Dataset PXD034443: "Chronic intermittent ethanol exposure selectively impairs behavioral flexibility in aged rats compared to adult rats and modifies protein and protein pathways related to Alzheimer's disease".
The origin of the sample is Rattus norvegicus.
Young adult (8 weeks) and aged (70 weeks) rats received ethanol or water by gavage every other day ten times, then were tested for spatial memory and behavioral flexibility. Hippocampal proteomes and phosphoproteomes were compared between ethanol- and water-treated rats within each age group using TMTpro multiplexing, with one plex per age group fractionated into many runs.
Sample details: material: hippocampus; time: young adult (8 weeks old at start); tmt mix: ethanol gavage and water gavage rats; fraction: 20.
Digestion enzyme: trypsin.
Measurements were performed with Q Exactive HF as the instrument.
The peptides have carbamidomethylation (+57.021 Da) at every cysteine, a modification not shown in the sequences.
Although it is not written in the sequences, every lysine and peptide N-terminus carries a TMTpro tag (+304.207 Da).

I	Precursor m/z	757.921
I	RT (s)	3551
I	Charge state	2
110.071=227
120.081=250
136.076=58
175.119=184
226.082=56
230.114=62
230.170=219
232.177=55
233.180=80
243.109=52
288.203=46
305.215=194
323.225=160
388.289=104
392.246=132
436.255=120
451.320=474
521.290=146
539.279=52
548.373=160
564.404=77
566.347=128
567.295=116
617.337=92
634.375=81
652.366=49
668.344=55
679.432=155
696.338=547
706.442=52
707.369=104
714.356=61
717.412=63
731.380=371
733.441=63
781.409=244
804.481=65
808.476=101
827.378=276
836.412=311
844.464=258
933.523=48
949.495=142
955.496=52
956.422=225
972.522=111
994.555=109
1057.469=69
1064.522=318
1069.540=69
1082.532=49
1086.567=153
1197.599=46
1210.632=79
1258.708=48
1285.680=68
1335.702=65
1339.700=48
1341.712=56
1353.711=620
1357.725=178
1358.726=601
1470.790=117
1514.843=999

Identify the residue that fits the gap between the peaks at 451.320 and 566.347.
Gap 115.027: aspartate (D), residue mass 115.027.

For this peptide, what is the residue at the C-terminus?
Lysine, i.e. K.

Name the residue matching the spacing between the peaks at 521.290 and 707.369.
Measured gap 186.079 versus residue mass 186.079: a match to tryptophan (W).

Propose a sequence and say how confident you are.
SEWELDK (prob. 0.99)

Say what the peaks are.
  451.320 y1
  566.347 y2
  679.432 y3
  808.476 y4
  994.555 y5
  392.246 b1
  521.290 b2
  707.369 b3
  836.412 b4
  949.495 b5
  1064.522 b6
  1514.843 precursor
  305.215 whole tag
Another precursor seems to contribute: MMEMETQNQINSNQLR, 3+, precursor 757.70. Ions: y1 175.119, y2 288.203, b2 567.295, y5 617.337, b3 696.338, y6 731.380, b4 827.378, y7 844.464, b5 956.422, y8 972.522, b6 1057.469, y9 1086.567